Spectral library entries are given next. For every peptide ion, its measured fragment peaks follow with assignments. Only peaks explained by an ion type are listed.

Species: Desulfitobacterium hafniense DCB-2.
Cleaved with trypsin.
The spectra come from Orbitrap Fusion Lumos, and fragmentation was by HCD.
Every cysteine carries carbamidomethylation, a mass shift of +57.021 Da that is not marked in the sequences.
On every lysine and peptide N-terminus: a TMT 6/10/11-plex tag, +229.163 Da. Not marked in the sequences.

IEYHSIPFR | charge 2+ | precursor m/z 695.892
110.07 (49) H immonium
158.09 (10) y1-NH3
175.12 (57) y1
217.13 (29) internal PF-CO
225.10 (17) internal HS
230.17 (100) tag ion
245.13 (20) internal PF
273.14 (9) internal YH-CO
301.13 (14) internal YH
305.16 (27) y2-NH3
315.26 (33) a1
320.17 (7) internal HSI-H2O
338.18 (8) internal HSI
343.26 (32) b1
370.15 (7) internal YHS-H2O
386.72 (22) b4^2
388.16 (10) internal YHS
402.22 (53) y3-NH3
419.24 (54) y3
421.23 (25) b5-H2O^2
430.18 (12) internal EYH
430.23 (18) b5^2
444.31 (16) a2
472.30 (61) b2
517.21 (11) internal EYHS
532.33 (16) y4
607.37 (10) a3
619.36 (19) y5
635.37 (59) b3
744.43 (16) a4
756.42 (24) y6
772.42 (38) b4
831.46 (17) a5
841.45 (22) b5-H2O
859.46 (46) b5
919.48 (45) y7
954.53 (7) b6-H2O
972.54 (12) b6
1048.53 (37) y8
Estimated confidence: secure, 99%

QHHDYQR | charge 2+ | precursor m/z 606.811
110.07 (47) H immonium
136.08 (11) Y immonium
175.12 (47) y1
230.17 (58) tag ion
286.15 (18) y2-NH3
330.24 (42) a1
358.23 (55) b1
374.19 (47) b4^2
466.24 (100) y3
495.29 (60) b2
581.27 (18) y4
718.33 (56) y5
747.38 (52) b4
855.39 (56) y6
Estimated confidence: probable, 95%

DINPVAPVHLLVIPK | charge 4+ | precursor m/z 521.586
110.07 (19) H immonium
169.13 (9) internal PV-CO
197.13 (3) internal PV
223.16 (4) internal HL-CO
227.18 (2) internal LL
230.17 (9) tag ion
237.17 (16) y2^2
251.15 (9) internal HL
268.17 (3) internal PVA
334.19 (9) internal PVH
345.20 (14) b1
364.24 (3) internal HLL
376.28 (21) y1
405.23 (6) internal APVH
430.29 (5) a2
447.27 (7) internal PVHL
458.28 (19) b2
463.31 (3) internal VHLL
473.33 (100) y2
544.33 (7) a3
555.30 (2) b3-NH3
560.36 (6) internal PVHLL
572.33 (91) b3
578.33 (3) b9-NH3^2
586.42 (12) y3
586.84 (17) b9^2
634.87 (2) b10-NH3^2
643.38 (10) b10^2
658.44 (2) y10^2
659.43 (4) internal PVHLLV
669.38 (2) b4
685.49 (8) y4
699.92 (5) b11^2
768.45 (6) b5
798.57 (10) y5
822.46 (2) b6-NH3
839.49 (16) b6
911.65 (5) y6
1018.58 (2) b8-NH3
1035.61 (12) b8
Estimated confidence: secure, 99%